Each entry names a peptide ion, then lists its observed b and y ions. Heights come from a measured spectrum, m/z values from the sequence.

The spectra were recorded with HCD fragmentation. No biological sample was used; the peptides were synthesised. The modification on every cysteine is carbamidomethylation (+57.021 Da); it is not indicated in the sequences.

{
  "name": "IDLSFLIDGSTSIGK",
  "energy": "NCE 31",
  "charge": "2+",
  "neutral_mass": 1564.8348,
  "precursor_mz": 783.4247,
  "peak_list": [[147.113,8,"y1"],[204.134,35,"y2"],[229.118,57,"b2"],[317.218,18,"y3"],[342.202,26,"b3"],[404.250,19,"y4"],[429.234,13,"b4"],[505.298,17,"y5"],[576.303,28,"b5"],[592.330,9,"y6"],[649.352,53,"y7"],[689.387,15,"b6"],[764.378,87,"y8"],[877.463,100,"y9"],[990.547,77,"y10"],[1137.615,40,"y11"],[1224.647,43,"y12"],[1337.731,8,"y13"],[1452.758,7,"y14"]]
}

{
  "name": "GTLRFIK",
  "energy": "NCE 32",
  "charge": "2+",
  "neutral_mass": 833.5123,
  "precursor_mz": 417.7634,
  "peak_list": [[147.113,72,"y1"],[159.076,18,"b2"],[214.634,7,"b4++"],[260.197,10,"y2"],[288.169,5,"b5++"],[338.729,10,"y5++"],[344.711,2,"b6++"],[389.253,22,"y6++"],[407.265,6,"y3"],[428.262,75,"b4"],[563.366,20,"y4"],[575.330,100,"b5"],[676.450,52,"y5"],[688.414,62,"b6"],[777.498,2,"y6"]]
}

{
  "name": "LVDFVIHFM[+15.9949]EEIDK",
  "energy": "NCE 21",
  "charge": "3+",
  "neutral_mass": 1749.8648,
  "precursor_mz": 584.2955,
  "peak_list": [[147.113,1,"y1"],[213.160,15,"b2"],[262.140,1,"y2"],[328.187,2,"b3"],[375.224,1,"y3"],[412.737,1,"b7++"],[464.210,1,"y7++"],[475.255,1,"b4"],[504.266,1,"y4"],[532.740,1,"y8++"],[574.324,1,"b5"],[589.282,3,"y9++"],[638.816,2,"y10++"],[688.831,1,"b11++"],[712.350,7,"y11++"],[769.863,100,"y12++"],[780.344,1,"y6"],[819.398,12,"y13++"],[927.413,1,"y7"],[1064.472,1,"y8"],[1177.556,1,"y9"]]
}

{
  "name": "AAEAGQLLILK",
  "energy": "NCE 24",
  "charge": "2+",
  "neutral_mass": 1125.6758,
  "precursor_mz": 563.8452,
  "peak_list": [[143.081,93,"b2"],[147.113,43,"y1"],[260.197,55,"y2"],[272.124,80,"b3"],[343.161,40,"b4"],[373.281,40,"y3"],[392.768,5,"y7++"],[400.183,9,"b5"],[486.365,27,"y4"],[492.808,43,"y9++"],[528.241,6,"b6"],[528.327,24,"y10++"],[599.449,31,"y5"],[641.325,14,"b7"],[727.508,15,"y6"],[754.409,20,"b8"],[784.529,100,"y7"],[855.566,87,"y8"],[867.493,17,"b9"],[980.578,7,"b10"],[984.609,46,"y9"]]
}

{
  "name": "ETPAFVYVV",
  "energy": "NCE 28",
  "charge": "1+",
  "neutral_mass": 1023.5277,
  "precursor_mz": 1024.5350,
  "peak_list": [[217.155,9,"y2"],[328.150,6,"b3"],[399.187,21,"b4"],[546.256,64,"b5"],[645.324,100,"b6"],[794.445,37,"y7"],[808.388,67,"b7"],[907.456,38,"b8"]]
}

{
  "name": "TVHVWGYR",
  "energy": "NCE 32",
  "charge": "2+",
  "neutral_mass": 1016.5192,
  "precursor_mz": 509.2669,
  "peak_list": [[175.119,10,"y1"],[201.123,7,"b2"],[338.182,43,"y2"],[395.204,13,"y3"],[409.209,100,"y6++"],[437.251,6,"b4"],[458.743,4,"y7++"],[581.283,91,"y4"],[623.330,1,"b5"],[680.352,67,"y5"],[817.410,46,"y6"],[916.479,1,"y7"]]
}

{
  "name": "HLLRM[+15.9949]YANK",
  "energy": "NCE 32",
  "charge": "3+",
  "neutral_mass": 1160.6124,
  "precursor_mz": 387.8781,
  "peak_list": [[147.113,90,"y1"],[251.150,100,"b2"],[260.671,29,"b4++"],[261.156,15,"y2"],[332.193,8,"y3"],[334.189,29,"b5++"],[364.234,8,"b3"],[415.721,47,"b6++"],[451.239,15,"b7++"],[456.242,10,"y7++"],[508.261,6,"b8++"],[512.784,10,"y8++"],[520.335,4,"b4"],[830.434,7,"b6"]]
}

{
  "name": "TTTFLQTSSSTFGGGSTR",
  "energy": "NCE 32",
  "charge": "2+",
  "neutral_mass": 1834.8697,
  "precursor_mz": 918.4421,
  "peak_list": [[175.119,15,"y1"],[203.103,8,"b2"],[304.150,9,"b3"],[363.199,4,"y3"],[451.219,11,"b4"],[477.242,7,"y5"],[534.263,20,"y6"],[564.303,5,"b5"],[681.331,13,"y7"],[692.361,3,"b6"],[782.379,19,"y8"],[869.411,22,"y9"],[956.443,40,"y10"],[1043.475,69,"y11"],[1144.523,100,"y12"],[1272.582,79,"y13"],[1385.666,37,"y14"],[1532.734,9,"y15"]]
}

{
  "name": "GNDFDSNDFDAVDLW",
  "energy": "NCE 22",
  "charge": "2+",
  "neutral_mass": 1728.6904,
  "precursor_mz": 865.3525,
  "peak_list": [[172.072,2,"b2"],[205.097,100,"y1"],[287.099,4,"b3"],[318.181,22,"y2"],[433.208,11,"y3"],[434.167,3,"b4"],[532.277,4,"y4"],[549.194,4,"b5"],[636.226,2,"b6"],[750.269,3,"b7"],[980.436,4,"y8"],[1127.391,5,"b10"],[1198.428,6,"b11"],[1297.497,11,"b12"],[1412.524,19,"b13"],[1525.608,15,"b14"]]
}